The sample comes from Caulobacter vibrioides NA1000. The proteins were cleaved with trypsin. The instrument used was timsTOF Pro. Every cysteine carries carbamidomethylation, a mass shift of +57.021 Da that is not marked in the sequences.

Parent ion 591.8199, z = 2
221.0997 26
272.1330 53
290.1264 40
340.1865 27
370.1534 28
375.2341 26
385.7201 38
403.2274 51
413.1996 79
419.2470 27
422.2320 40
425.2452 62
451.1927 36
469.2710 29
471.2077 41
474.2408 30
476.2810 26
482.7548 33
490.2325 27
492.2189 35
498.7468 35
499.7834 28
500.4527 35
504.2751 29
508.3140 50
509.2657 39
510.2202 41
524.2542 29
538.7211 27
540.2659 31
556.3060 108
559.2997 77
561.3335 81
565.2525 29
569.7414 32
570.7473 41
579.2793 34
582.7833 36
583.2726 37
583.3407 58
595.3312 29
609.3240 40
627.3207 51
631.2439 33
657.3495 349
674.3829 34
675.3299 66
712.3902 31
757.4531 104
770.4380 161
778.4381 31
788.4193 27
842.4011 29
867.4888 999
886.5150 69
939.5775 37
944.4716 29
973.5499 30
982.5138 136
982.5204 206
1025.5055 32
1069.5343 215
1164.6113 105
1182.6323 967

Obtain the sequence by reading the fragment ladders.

Neutral mass 1181.625 Da (precursor m/z 591.8199, 2+).

Starting from water plus a proton (19.018), the y series reads from the C-terminus:
y(n) 419.2470: +400.2292 = an unread stretch
y(n) 556.3060: +137.0590 = H
y(n) 657.3495: +101.0435 = T
y(n) 770.4380: +113.0885 = L/I
y(n) 867.4888: +97.0508 = P
y(n) 982.5138: +115.0250 = D
y(n) 1069.5343: +87.0205 = S
Step from the final y ion to the whole peptide (MH+): 113.10 = L/I

So far the sequence reads LSDPLTH[400.2292 Da], with masses in place of the unread parts. Read L as L or I.

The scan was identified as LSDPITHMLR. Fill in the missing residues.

Gap 400.2292 -> MLR (400.226)
The whole peptide comes to 1181.623 Da, against 1181.625 measured.

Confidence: almost certain
Peaks accounted for:
ion	m/z
int. THM	370.1534
y6++	385.7201
b4	413.1996
y3	419.2470
y7-H2O++	425.2452
y8-H2O++	482.7548
y4	556.3060
b6-H2O	609.3240
y5	657.3495
y6	770.4380
y7	867.4888
y8	982.5138
y9	1069.5343
prec	1182.6323